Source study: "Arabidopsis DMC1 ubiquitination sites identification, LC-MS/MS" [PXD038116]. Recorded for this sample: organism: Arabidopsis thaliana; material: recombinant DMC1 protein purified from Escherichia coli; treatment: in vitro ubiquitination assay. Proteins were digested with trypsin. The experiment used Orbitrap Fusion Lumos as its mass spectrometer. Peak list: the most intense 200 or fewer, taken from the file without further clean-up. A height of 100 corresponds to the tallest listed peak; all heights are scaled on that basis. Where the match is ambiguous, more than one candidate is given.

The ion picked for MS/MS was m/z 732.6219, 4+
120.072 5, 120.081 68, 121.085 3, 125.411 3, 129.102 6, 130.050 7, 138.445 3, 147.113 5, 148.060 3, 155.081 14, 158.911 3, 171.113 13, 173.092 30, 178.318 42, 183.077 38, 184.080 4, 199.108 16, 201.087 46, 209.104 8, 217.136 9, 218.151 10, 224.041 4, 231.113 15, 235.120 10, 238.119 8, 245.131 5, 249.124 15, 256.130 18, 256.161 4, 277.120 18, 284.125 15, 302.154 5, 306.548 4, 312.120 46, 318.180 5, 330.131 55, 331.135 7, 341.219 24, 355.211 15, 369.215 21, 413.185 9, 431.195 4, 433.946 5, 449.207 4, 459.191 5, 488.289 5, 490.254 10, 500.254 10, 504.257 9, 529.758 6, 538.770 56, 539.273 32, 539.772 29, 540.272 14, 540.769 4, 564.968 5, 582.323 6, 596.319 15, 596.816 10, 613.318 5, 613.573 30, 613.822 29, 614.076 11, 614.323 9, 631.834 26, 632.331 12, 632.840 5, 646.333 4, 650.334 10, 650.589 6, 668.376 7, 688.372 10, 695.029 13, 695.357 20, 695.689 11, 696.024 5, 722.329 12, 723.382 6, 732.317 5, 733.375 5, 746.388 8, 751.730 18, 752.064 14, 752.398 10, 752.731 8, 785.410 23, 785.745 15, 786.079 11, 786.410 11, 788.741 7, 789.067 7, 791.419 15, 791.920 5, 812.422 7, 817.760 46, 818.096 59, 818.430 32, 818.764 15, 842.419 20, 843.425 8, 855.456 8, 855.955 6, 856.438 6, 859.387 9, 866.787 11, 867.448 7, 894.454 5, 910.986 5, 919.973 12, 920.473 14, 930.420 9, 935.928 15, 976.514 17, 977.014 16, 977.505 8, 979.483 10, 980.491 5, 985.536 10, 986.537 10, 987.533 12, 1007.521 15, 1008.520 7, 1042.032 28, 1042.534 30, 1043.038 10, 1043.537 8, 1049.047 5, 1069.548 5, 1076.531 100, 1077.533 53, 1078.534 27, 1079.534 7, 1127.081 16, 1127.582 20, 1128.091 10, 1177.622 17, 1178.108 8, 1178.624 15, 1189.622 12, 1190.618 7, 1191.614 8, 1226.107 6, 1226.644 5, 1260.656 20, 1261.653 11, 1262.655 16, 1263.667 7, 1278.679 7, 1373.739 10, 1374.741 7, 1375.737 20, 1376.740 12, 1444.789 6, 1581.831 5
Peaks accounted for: 120.08 imm(F), 121.09 imm(F) iso1, 129.10 y1-18, 147.11 y1, 171.11 internal GI, 173.09 a2, 183.08 b2-18, 184.08 b2-18 iso1, 199.11 internal PT, 201.09 b2, 209.10 internal HA, 217.14 internal FP-28, 218.15 y2, 235.12 internal PH, 238.12 internal PTG-18, 245.13 internal FP, 249.12 internal EF-28, 256.13 internal PTG, 277.12 internal EF, 302.15 internal GIM, 312.12 b3-18, 330.13 b3, 331.14 b3 iso1, 355.21 y3, 369.22 internal PTGI, 459.19 b4-18, 500.25 internal PTGIM, 529.76 y9-18^2, 538.77 y9^2, 539.27 y9^2 iso1, 539.77 y9^2 iso2, 540.27 y9^2 iso3, 668.38 y6, 695.03 y18^3, 722.33 internal PHC[Propionamide]EAI, 751.73 y20^3, 752.06 y20^3 iso1, 752.40 y20^3 iso2, 752.73 y20^3 iso3, 785.41 y21^3, 785.75 y21^3 iso1, 786.08 y21^3 iso2, 786.41 y21^3 iso3, 791.42 y14^2, 791.92 y14^2 iso1, 817.76 y22^3, 818.10 y22^3 iso1, 818.43 y22^3 iso2, 818.76 y22^3 iso3, 842.42 y7, 843.43 y7 iso1, 855.46 y15^2, 855.96 y15^2 iso1, 866.79 y23^3, 919.97 y16^2, 920.47 y16^2 iso1, 976.51 y17^2, 977.01 y17^2 iso1, 979.48 y8, 980.49 y8 iso1, 1042.03 y18^2, 1042.53 y18^2 iso1, 1043.04 y18^2 iso2, 1043.54 y18^2 iso3, 1076.53 y9, 1077.53 y9 iso1, 1078.53 y9 iso2, 1079.53 y9 iso3, 1127.08 y20^2, 1127.58 y20^2 iso1, 1128.09 y20^2 iso2, 1177.62 y21^2, 1189.62 y10, 1190.62 y10 iso1, 1191.61 y10 iso2, 1260.66 y11, 1261.65 y11 iso1, 1262.66 y11 iso2, 1263.67 y11 iso3, 1373.74 y12, 1374.74 y12 iso1, 1444.79 y13, 1581.83 y14
ID: EAEFPTGIMLEQHAIAIPHC[Propionamide]EAIHAK
Estimated probability: 0.99
Other candidates: none
Mods: propionamide on C20; Formula: C130H203N35O38S2; Theoretical neutral mass: 2926.4470 Da; Precursor mass error: +3.9 ppm; Share of listed intensity explained: 69%; Backbone bonds with an ion: 21 of 25; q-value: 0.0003; Residues the ladder does not order: E1-A2, G7-I8, E21-I23